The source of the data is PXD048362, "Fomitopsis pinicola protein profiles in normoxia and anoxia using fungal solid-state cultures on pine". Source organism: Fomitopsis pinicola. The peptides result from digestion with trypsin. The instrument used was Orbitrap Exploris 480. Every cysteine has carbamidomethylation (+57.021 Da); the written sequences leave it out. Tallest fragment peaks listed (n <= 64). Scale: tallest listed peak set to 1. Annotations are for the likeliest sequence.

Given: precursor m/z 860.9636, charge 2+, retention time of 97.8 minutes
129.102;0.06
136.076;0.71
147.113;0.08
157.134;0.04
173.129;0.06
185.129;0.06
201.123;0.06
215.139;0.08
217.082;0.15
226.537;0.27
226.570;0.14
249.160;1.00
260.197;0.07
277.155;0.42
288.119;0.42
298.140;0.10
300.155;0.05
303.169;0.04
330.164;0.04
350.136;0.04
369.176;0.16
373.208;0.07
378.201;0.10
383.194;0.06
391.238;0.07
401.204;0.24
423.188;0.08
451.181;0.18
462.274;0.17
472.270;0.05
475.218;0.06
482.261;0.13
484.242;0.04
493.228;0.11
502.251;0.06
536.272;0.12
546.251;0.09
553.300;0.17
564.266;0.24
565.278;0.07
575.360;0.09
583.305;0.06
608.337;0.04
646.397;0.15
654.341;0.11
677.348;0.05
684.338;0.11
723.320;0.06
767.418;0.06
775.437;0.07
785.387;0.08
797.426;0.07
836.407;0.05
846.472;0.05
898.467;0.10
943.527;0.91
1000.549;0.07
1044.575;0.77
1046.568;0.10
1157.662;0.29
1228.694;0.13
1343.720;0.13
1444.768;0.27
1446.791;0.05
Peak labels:
mz,ion
147.11,y1 +K
260.20,y2 +L
391.24,y3 +M
462.27,y4 +A
575.36,y5 +L
646.40,y6 +A
775.44,y7 +E
846.47,y8 +A
943.53,y9 +P
472.27,y9²⁺
1044.58,y10 +T
1157.66,y11 +I
1228.69,y12 +A
1343.72,y13 +D
1444.77,y14 +T
277.16,b2 +YI
378.20,b3 +T
493.23,b4 +D
564.27,b5 +A
677.35,b6 +I
129.10,y1-H2O
475.22,b4-H2O
546.25,b5-H2O
249.16,a2
536.27,a5
157.13,int(AI-CO)
185.13,int(AI)
215.14,int(IT)
217.08,int(TD)
288.12,int(TDA)
298.14,int(PAE)
300.16,int(DAI)
330.16,int(ITD)
369.18,int(PAEA)
401.20,int(ITDA)
482.26,int(PAEAL)
553.30,int(PAEALA)
136.08,imm. Y
Proposed peptides:
- YITDAITPAEALAMLK (99%)
Modified residues: none
Monoisotopic mass: 1719.9117 Da
Explained intensity: 79%
Bond coverage: 14 of 15
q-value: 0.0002
Protein: L-fuconate dehydratase (FOMPIDRAFT_1056027, S8DII5)
Location: 151-166
Order taken from the database: Y1-I2